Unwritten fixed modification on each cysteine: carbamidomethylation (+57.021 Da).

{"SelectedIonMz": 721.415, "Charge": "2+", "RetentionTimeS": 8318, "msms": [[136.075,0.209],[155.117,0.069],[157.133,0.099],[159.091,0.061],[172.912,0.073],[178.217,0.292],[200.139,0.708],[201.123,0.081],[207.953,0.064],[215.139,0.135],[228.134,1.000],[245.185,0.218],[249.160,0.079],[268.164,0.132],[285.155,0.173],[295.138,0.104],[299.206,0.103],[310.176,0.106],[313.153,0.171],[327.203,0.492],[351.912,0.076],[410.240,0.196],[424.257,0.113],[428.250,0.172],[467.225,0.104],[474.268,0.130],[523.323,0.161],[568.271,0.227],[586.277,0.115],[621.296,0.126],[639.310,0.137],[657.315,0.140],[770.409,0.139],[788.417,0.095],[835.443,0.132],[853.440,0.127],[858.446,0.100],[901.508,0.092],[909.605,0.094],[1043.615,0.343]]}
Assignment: NLVTLPNTTATAIL
Estimated probability: 85%
Other contenders: none of these 15%
Modifications: none; Theoretical neutral mass: 1440.8188 Da; Explained intensity: 52%; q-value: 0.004; Source protein: Retinoid isomerohydrolase (RPE65, Q16518); Species: Homo sapiens; Specificity: one end was not made by the enzyme; Order not shown by the fragments: N1-L2, P6-A12
Peak assignments:
200.14	a2
201.12	int(VT)
215.14	int(TL)
228.13	b2
245.19	y2
295.14	int(PNT-H2O)
299.21	a3
310.18	b3-NH3
313.15	int(PNT)
327.20	b3
410.24	b4-H2O
428.25	b4
523.32	b5-H2O
901.51	y9

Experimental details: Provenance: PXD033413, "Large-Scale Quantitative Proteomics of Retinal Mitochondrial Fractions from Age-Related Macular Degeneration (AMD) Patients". Source organism: Homo sapiens. Conditions of this sample: material: retinal pigment epithelium, organelle-enriched fraction; clinical group: no AMD (Minnesota Grading System stage 1). Proteins were proteolysed with trypsin. The instrument in this experiment was Orbitrap Fusion Lumos.